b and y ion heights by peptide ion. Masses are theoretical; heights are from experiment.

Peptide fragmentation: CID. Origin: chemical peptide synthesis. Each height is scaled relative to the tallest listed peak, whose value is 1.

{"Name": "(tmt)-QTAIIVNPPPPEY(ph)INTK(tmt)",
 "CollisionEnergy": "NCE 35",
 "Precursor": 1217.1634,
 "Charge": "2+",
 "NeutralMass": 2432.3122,
 "ms2": {"358.23": [0.010, "b1"], "459.28": [0.020, "b2"], "530.31": [0.100, "b3"], "591.37": [0.010, "y3"], "643.40": [0.210, "b4"], "684.34": [0.020, "y9²⁺"], "756.48": [0.240, "b5"], "855.55": [0.320, "b6"], "947.48": [0.020, "y5"], "952.51": [0.070, "y14²⁺"], "969.59": [1.000, "b7"], "988.03": [0.010, "y15²⁺"], "1066.65": [0.090, "b8"], "1163.70": [0.040, "b9"], "1173.58": [0.040, "y7"], "1270.63": [0.150, "y8"], "1367.68": [0.300, "y9"], "1464.73": [0.950, "y10"], "1578.78": [0.090, "y11"], "1677.85": [0.070, "y12"], "1790.93": [0.050, "y13"], "1904.01": [0.010, "y14"]}}

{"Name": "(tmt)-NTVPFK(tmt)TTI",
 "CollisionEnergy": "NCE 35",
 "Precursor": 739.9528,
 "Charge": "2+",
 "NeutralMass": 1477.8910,
 "ms2": {"344.21": [0.100, "b1"], "445.26": [0.290, "b2"], "544.33": [0.420, "b3"], "573.36": [0.260, "b6²⁺"], "623.88": [0.210, "b7²⁺"], "641.38": [0.020, "b4"], "674.41": [0.280, "b8²⁺"], "691.46": [0.080, "y4"], "788.45": [0.030, "b5"], "838.52": [0.030, "y5"], "935.58": [1.000, "y6"], "1034.64": [0.120, "y7"], "1135.69": [0.090, "y8"]}}

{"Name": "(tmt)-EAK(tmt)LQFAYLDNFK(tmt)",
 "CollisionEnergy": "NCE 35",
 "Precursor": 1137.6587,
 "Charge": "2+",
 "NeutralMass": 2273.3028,
 "ms2": {"359.21": [0.040, "b1"], "376.28": [0.160, "y1"], "430.25": [0.030, "b2"], "514.78": [0.040, "y6²⁺"], "523.34": [0.140, "y2"], "588.36": [0.050, "b6²⁺"], "623.84": [0.100, "y8²⁺"], "637.39": [1.000, "y3"], "705.41": [0.120, "b8²⁺"], "752.41": [0.230, "y4"], "761.96": [0.060, "b9²⁺"], "787.51": [0.400, "b3"], "819.47": [0.220, "b10²⁺"], "865.50": [0.220, "y5"], "876.49": [0.110, "b11²⁺"], "900.59": [0.310, "b4"], "923.04": [0.110, "y11²⁺"], "950.02": [0.080, "b12²⁺"], "958.56": [0.670, "y12²⁺"], "1028.65": [0.680, "b5"], "1099.60": [0.280, "y7"], "1175.72": [0.260, "b6"], "1246.76": [0.570, "b7"], "1374.73": [0.170, "y9"], "1409.82": [0.210, "b8"], "1487.81": [0.200, "y10"], "1522.90": [0.150, "b9"], "1637.93": [0.810, "b10"], "1751.97": [0.080, "b11"], "1845.07": [0.030, "y11"], "1899.04": [0.080, "b12"], "1916.10": [0.050, "y12"]}}

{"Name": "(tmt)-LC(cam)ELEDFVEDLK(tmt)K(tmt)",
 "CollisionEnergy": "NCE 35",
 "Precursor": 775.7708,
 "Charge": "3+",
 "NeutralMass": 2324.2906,
 "ms2": {"343.25": [0.087, "b1"], "367.27": [0.033, "y2²⁺"], "376.28": [0.141, "y1"], "423.81": [0.804, "y3²⁺"], "481.33": [0.228, "y4²⁺"], "503.28": [0.054, "b2"], "545.85": [0.098, "y5²⁺"], "595.38": [0.065, "y6²⁺"], "632.33": [0.185, "b3"], "668.92": [1.000, "y7²⁺"], "726.43": [0.174, "y8²⁺"], "733.53": [0.130, "y2"], "745.41": [0.228, "b4"], "790.95": [0.076, "y9²⁺"], "846.62": [0.130, "y3"], "847.49": [0.250, "y10²⁺"], "874.45": [0.141, "b5"], "912.01": [0.054, "y11²⁺"], "961.64": [0.163, "y4"], "975.52": [0.261, "b12²⁺"], "989.48": [0.630, "b6"], "992.03": [0.272, "y12²⁺"], "1090.69": [0.130, "y5"], "1136.55": [0.120, "b7"], "1189.76": [0.043, "y6"], "1235.62": [0.076, "b8"], "1336.82": [0.033, "y7"], "1364.66": [0.087, "b9"], "1451.85": [0.011, "y8"], "1479.69": [0.304, "b10"], "1592.77": [0.022, "b11"]}}

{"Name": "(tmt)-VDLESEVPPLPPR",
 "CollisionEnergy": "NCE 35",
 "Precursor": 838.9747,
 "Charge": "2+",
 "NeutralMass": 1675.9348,
 "ms2": {"329.24": [0.110, "b1"], "369.22": [0.160, "y3"], "444.27": [0.590, "b2"], "482.31": [0.010, "y4"], "557.35": [0.130, "b3"], "579.36": [0.060, "y5"], "617.35": [0.020, "y11²⁺"], "674.86": [0.010, "y12²⁺"], "676.41": [0.940, "y6"], "686.39": [0.360, "b4"], "773.42": [0.130, "b5"], "775.48": [0.510, "y7"], "902.47": [0.770, "b6"], "904.53": [0.090, "y8"], "991.56": [0.440, "y9"], "1001.54": [1.000, "b7"], "1098.59": [0.050, "b8"], "1120.60": [0.190, "y10"], "1233.68": [0.570, "y11"], "1308.72": [0.150, "b10"], "1348.71": [0.320, "y12"], "1502.83": [0.030, "b12"]}}

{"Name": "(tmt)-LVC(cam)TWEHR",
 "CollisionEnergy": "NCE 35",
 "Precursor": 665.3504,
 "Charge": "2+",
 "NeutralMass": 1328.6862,
 "ms2": {"312.18": [0.480, "y2"], "343.25": [0.210, "b1"], "441.22": [0.030, "y3"], "442.32": [0.150, "b2"], "578.29": [0.150, "b7²⁺"], "602.35": [0.090, "b3"], "627.30": [0.060, "y4"], "703.40": [0.120, "b4"], "728.35": [0.070, "y5"], "888.38": [0.210, "y6"], "889.48": [0.240, "b5"], "987.45": [0.310, "y7"], "1018.52": [1.000, "b6"], "1155.58": [0.220, "b7"]}}

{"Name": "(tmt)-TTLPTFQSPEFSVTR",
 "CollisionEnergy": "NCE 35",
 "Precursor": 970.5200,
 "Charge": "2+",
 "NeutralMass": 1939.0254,
 "ms2": {"331.22": [0.060, "b1"], "432.27": [0.190, "b2"], "462.27": [0.020, "y4"], "545.35": [0.350, "b3"], "609.34": [0.120, "y5"], "743.45": [0.050, "b5"], "835.43": [0.110, "y7"], "890.52": [0.060, "b6"], "922.46": [0.120, "y8"], "1018.58": [0.110, "b7"], "1050.52": [0.080, "y9"], "1105.61": [0.110, "b8"], "1197.59": [0.070, "y10"], "1298.64": [0.040, "y11"], "1331.70": [0.080, "b10"], "1395.69": [1.000, "y12"], "1478.77": [0.020, "b11"], "1508.77": [0.090, "y13"], "1565.80": [0.020, "b12"], "1609.82": [0.120, "y14"], "1664.87": [0.020, "b13"], "1765.92": [0.030, "b14"]}}

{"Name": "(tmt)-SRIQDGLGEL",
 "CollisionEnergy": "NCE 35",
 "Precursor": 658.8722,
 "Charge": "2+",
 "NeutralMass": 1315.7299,
 "ms2": {"415.24": [1.000, "b5²⁺"], "431.25": [0.030, "y4"], "443.75": [0.080, "b6²⁺"], "473.30": [0.040, "b2"], "488.27": [0.040, "y5"], "500.77": [0.130, "y9²⁺"], "528.80": [0.210, "b8²⁺"], "586.39": [0.030, "b3"], "593.32": [0.920, "b9²⁺"], "603.30": [0.040, "y6"], "714.45": [0.050, "b4"], "731.36": [0.020, "y7"], "829.47": [0.180, "b5"], "844.44": [0.010, "y8"], "886.49": [0.030, "b6"], "999.58": [0.070, "b7"], "1000.54": [0.020, "y9"], "1056.60": [0.040, "b8"], "1185.64": [0.020, "b9"]}}

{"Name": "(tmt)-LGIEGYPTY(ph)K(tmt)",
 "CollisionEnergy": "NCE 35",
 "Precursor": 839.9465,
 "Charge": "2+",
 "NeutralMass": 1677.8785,
 "ms2": {"343.25": [0.100, "b1"], "376.28": [0.080, "y1"], "400.28": [0.180, "b2"], "513.36": [0.240, "b3"], "619.31": [0.060, "y2"], "642.40": [0.550, "b4"], "699.42": [0.370, "b5"], "720.35": [0.050, "y3"], "817.41": [1.000, "y4"], "862.49": [0.700, "b6"], "959.54": [0.010, "b7"], "980.47": [0.140, "y5"], "1037.49": [0.530, "y6"], "1060.59": [0.030, "b8"], "1166.53": [0.030, "y7"], "1279.62": [0.050, "y8"], "1303.62": [0.030, "b9"], "1336.64": [0.160, "y9"]}}

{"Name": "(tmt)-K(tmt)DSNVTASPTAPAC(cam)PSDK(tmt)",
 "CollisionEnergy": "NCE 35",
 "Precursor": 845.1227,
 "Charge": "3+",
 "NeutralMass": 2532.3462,
 "ms2": {"351.73": [0.080, "b2²⁺"], "376.28": [0.130, "y1"], "418.21": [0.050, "y5²⁺"], "452.27": [0.050, "b4²⁺"], "491.30": [0.020, "y2"], "502.26": [0.230, "y7²⁺"], "537.78": [0.100, "y8²⁺"], "552.33": [0.090, "b6²⁺"], "578.33": [0.090, "y3"], "587.43": [0.270, "b1"], "631.36": [0.640, "b8²⁺"], "636.83": [0.230, "y10²⁺"], "675.39": [0.510, "y4"], "680.34": [0.080, "y11²⁺"], "702.46": [0.030, "b2"], "715.86": [0.010, "y12²⁺"], "730.41": [0.340, "b10²⁺"], "766.38": [0.870, "y13²⁺"], "814.46": [0.040, "b12²⁺"], "835.42": [0.050, "y5"], "849.97": [0.010, "b13²⁺"], "903.53": [0.010, "b4"], "906.46": [0.080, "y6"], "916.46": [0.040, "y16²⁺"], "929.99": [0.210, "b14²⁺"], "1002.60": [0.110, "b5"], "1003.51": [1.000, "y7"], "1074.55": [0.080, "y8"], "1079.55": [0.100, "b17²⁺"], "1103.65": [0.040, "b6"], "1174.68": [0.110, "b7"], "1175.59": [0.080, "y9"], "1261.72": [0.210, "b8"], "1272.65": [0.180, "y10"], "1359.68": [0.050, "y11"], "1430.71": [0.020, "y12"], "1459.82": [0.020, "b10"], "1530.85": [0.100, "b11"], "1531.76": [0.060, "y13"]}}

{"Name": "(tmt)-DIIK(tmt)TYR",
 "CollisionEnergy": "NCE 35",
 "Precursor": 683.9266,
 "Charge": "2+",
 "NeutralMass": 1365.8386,
 "ms2": {"338.18": [0.020, "y2"], "345.20": [0.130, "b1"], "398.75": [0.010, "y4²⁺"], "439.23": [0.020, "y3"], "455.29": [0.020, "y5²⁺"], "458.28": [0.060, "b2"], "464.82": [0.010, "b4²⁺"], "511.83": [1.000, "y6²⁺"], "515.34": [0.030, "b5²⁺"], "571.37": [0.060, "b3"], "596.87": [0.100, "b6²⁺"], "796.49": [0.070, "y4"], "909.57": [0.080, "y5"], "928.62": [0.020, "b4"], "1022.66": [0.090, "y6"], "1029.67": [0.010, "b5"], "1192.73": [0.110, "b6"]}}

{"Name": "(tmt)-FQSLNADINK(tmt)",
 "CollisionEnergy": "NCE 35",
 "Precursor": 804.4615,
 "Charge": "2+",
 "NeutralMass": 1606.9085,
 "ms2": {"376.28": [0.160, "y1"], "377.24": [0.150, "b1"], "490.32": [0.170, "y2"], "505.30": [0.190, "b2"], "592.33": [0.190, "b3"], "603.40": [0.860, "y3"], "705.41": [0.170, "b4"], "718.43": [0.180, "y4"], "789.47": [0.140, "y5"], "819.46": [0.200, "b5"], "890.49": [0.160, "b6"], "903.51": [0.270, "y6"], "1005.52": [1.000, "b7"], "1016.59": [0.140, "y7"], "1103.63": [0.270, "y8"], "1118.60": [0.140, "b8"], "1231.68": [0.150, "y9"], "1232.65": [0.140, "b9"]}}